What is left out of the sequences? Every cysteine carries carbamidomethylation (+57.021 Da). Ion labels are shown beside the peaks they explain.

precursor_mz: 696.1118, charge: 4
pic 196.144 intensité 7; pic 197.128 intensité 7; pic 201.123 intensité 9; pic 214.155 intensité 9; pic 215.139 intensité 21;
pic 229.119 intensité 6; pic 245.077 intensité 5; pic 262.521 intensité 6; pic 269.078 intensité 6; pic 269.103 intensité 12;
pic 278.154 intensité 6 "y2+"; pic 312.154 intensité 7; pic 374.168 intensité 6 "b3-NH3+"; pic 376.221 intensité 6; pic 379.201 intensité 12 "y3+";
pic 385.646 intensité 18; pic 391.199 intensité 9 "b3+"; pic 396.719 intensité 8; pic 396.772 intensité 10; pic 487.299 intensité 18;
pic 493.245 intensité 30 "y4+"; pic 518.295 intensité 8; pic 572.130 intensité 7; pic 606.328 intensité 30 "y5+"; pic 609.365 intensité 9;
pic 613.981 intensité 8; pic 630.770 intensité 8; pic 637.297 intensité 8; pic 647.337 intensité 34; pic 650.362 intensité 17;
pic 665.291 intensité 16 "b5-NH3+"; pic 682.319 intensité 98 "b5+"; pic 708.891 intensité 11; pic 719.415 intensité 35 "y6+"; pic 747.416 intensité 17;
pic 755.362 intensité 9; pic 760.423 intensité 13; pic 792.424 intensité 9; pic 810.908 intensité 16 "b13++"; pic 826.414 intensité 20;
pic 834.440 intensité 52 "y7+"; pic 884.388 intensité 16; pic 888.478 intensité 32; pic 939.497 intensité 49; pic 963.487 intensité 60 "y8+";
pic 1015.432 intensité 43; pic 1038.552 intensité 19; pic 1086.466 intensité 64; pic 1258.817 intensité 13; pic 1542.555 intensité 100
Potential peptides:
1. KFDYQPPLKECTLVVEDIINTMK	90%
PTMs: only the fixed ones; Elemental formula: C125H201N29O38S2; Explained intensity: 36%; Backbone bonds with an ion: 10 of 22; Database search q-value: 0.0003; Precursor neutral mass: 2780.418 Da

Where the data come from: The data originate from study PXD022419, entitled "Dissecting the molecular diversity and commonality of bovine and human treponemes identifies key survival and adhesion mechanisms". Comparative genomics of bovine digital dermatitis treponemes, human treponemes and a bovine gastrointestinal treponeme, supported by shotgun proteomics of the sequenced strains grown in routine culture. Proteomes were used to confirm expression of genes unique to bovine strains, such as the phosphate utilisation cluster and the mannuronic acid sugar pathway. Recorded for this sample: organism: Treponema phagedenis; material: cell pellet. Cleaved with trypsin. Spectrometer: Q Exactive.